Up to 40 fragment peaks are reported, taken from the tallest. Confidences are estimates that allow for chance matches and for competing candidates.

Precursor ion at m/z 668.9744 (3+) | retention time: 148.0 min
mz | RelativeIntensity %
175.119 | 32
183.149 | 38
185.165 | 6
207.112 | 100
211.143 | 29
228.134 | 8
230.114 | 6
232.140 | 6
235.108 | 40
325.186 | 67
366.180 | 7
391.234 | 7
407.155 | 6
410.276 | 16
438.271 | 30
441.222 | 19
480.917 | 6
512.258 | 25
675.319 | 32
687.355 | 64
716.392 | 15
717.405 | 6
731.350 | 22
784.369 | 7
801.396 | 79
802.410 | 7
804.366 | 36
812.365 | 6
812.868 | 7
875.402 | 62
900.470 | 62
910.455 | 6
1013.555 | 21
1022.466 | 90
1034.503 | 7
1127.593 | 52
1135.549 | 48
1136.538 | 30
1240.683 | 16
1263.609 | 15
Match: YAFGSDTQLFAEYAHER - 99%
Monoisotopic mass: 2003.9014 Da; Matched intensity: 46%; Cleavages seen: 11 of 16; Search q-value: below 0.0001; Protein match: Esterase EstA (estA, O33407); Position in protein: 556-572; Protein's organism: Pseudomonas aeruginosa
Annotation: 175.119 is y1 | 207.112 is a2 | 230.114 is internal TQ | 235.108 is b2 | 407.155 is internal FGSD | 441.222 is y3 | 512.258 is y4 | 675.319 is y5 | 804.366 is y6 | 812.365 is y14^2+ | 812.868 is y14^2+ isotope | 875.402 is y7 | 1022.466 is y8 | 1135.549 is y9 | 1263.609 is y10

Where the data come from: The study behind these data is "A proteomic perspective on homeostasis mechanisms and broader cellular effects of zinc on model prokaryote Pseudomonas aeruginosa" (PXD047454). Sample from Pseudomonas aeruginosa PAO1. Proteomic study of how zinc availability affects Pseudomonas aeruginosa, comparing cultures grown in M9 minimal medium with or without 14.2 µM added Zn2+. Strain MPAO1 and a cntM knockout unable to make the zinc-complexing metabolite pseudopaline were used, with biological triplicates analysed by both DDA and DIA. Protein digestion was performed with trypsin. Which instrument? Q Exactive.